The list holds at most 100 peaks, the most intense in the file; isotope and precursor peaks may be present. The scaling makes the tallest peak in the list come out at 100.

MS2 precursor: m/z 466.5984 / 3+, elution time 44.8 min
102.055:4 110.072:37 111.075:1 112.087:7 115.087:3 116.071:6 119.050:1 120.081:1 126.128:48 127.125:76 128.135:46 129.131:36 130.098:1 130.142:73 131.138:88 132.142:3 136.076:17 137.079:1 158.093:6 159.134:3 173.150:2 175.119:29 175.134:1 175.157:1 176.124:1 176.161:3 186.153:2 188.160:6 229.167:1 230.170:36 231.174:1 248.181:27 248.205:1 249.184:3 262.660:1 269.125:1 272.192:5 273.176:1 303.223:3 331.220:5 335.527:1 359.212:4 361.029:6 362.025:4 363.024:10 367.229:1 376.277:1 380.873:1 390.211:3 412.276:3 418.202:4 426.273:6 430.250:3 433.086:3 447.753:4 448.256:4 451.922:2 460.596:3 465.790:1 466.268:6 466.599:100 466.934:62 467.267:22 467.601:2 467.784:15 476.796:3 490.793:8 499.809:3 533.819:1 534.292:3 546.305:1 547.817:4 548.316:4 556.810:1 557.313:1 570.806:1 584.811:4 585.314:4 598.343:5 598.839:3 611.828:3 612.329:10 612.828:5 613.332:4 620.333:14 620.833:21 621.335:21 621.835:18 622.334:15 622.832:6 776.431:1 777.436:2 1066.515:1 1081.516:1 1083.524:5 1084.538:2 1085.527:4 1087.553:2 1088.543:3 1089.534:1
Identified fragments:
466.599  precursor^3+
131.138  reporter ion
127.125  reporter ion
130.142  reporter ion
466.934  precursor^3+ 13C
126.128  reporter ion
128.135  reporter ion
129.131  reporter ion
230.170  intact tag
175.119  y1
467.267  precursor^3+ 13C2
136.076  immonium Y
612.329  b6^2+
490.793  b4^2+
112.087  immonium R-NH3
158.093  y1-NH3
426.273  b3^2+
612.828  b6^2+ 13C
331.220  b1
418.202  y3
102.055  immonium E
547.817  b5^2+
548.316  b5^2+ 13C
613.332  b6^2+ 13C2
132.142  reporter ion 13C
534.292  y6^2+
460.596  precursor-H2O^3+
303.223  a1
467.601  precursor^3+ 13C3
137.079  immonium Y 13C
231.174  intact tag 13C
176.124  y1 13C
Best match: [TMT6plex]-TYK[TMT6plex]ENER (good, 95%)
Elemental formula: C55[13C]8H102N14[15N]2O19; Monoisotopic mass: 1396.7716 Da; Precursor mass error: +1.2 ppm; Cleavages seen: 5 of 6; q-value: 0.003; Taxon: Felis catus; Measured neutral mass: 1396.773 Da; Order taken from the database: Y2-K3

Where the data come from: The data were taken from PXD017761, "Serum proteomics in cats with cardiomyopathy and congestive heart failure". Species sampled: Felis catus. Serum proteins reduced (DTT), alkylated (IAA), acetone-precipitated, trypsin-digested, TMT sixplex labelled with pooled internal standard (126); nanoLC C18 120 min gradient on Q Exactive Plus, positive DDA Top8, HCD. Sample details: material: serum. Enzyme used for proteolysis: trypsin.